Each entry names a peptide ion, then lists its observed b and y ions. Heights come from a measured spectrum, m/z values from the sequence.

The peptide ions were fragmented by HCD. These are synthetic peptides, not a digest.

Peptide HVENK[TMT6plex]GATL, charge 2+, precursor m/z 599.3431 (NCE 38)
x 237.13, y 999, ann b2
x 366.18, y 80, ann b3
x 419.24, y 80, ann b5^2
x 447.75, y 130, ann b6^2
x 483.27, y 220, ann b7^2
x 533.80, y 110, ann b8^2
x 718.47, y 130, ann y5
x 832.51, y 280, ann y6
x 961.55, y 919, ann y7
x 1060.62, y 290, ann y8

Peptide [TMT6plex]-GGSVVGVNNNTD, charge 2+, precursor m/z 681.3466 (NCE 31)
x 134.04, y 30, ann y1
x 235.09, y 130, ann y2
x 344.21, y 50, ann b2
x 349.14, y 40, ann y3
x 431.25, y 110, ann b3
x 463.18, y 30, ann y4
x 530.31, y 629, ann b4
x 577.22, y 50, ann y5
x 629.38, y 999, ann b5
x 686.40, y 739, ann b6
x 785.47, y 839, ann b7
x 899.51, y 350, ann b8
x 1013.56, y 260, ann b9
x 1127.60, y 120, ann b10

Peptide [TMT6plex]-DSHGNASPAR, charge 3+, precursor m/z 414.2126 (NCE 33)
x 175.12, y 470, ann y1
x 285.15, y 999, ann b3^2
x 313.66, y 619, ann b4^2
x 343.21, y 559, ann y3
x 345.20, y 420, ann b1
x 370.68, y 889, ann b5^2
x 406.20, y 420, ann b6^2
x 430.24, y 539, ann y4
x 432.23, y 619, ann b2
x 449.71, y 170, ann b7^2
x 501.28, y 420, ann y5
x 615.32, y 430, ann y6
x 672.34, y 649, ann y7

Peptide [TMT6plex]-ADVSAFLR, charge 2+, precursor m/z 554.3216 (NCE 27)
x 175.12, y 999, ann y1
x 288.20, y 60, ann y2
x 301.21, y 170, ann b1
x 416.23, y 879, ann b2
x 435.27, y 40, ann y3
x 515.30, y 90, ann b3
x 593.34, y 70, ann y5
x 602.33, y 100, ann b4
x 673.37, y 330, ann b5
x 692.41, y 300, ann y6
x 807.44, y 70, ann y7
x 820.44, y 270, ann b6
x 933.52, y 110, ann b7

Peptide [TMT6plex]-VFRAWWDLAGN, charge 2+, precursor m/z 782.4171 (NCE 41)
x 133.06, y 120, ann y1
x 190.08, y 70, ann y2
x 261.12, y 20, ann y3
x 329.24, y 90, ann b1
x 445.27, y 40, ann b5^2
x 476.31, y 40, ann b2
x 538.31, y 40, ann b6^2
x 595.82, y 999, ann b7^2
x 632.41, y 30, ann b3
x 652.36, y 80, ann b8^2
x 687.88, y 50, ann b9^2
x 703.45, y 20, ann b4
x 716.39, y 30, ann b10^2
x 889.52, y 20, ann b5
x 1190.63, y 80, ann b7

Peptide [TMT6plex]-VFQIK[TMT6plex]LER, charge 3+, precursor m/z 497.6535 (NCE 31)
x 175.12, y 769, ann y1
x 304.16, y 20, ann y2
x 329.24, y 120, ann b1
x 387.76, y 20, ann y4^2
x 417.25, y 30, ann y3
x 444.30, y 30, ann y5^2
x 476.31, y 70, ann b2
x 508.33, y 30, ann y6^2
x 537.86, y 480, ann b5^2
x 581.86, y 250, ann y7^2
x 594.40, y 250, ann b6^2
x 604.37, y 130, ann b3
x 658.92, y 999, ann b7^2
x 717.45, y 30, ann b4
x 774.50, y 10, ann y4
x 1162.71, y 30, ann y7

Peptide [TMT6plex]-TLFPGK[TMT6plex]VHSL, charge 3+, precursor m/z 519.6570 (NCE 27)
x 110.07, y 200, ann imm. H
x 132.10, y 10, ann y1
x 219.13, y 120, ann y2
x 331.22, y 10, ann b1
x 356.19, y 190, ann y3
x 406.76, y 10, ann y5^2
x 444.30, y 60, ann b2
x 455.26, y 30, ann y4
x 483.80, y 140, ann y7^2
x 551.85, y 290, ann b6^2
x 591.37, y 130, ann b3
x 601.39, y 999, ann b7^2
x 669.92, y 150, ann b8^2
x 869.54, y 10, ann y6
x 966.59, y 10, ann y7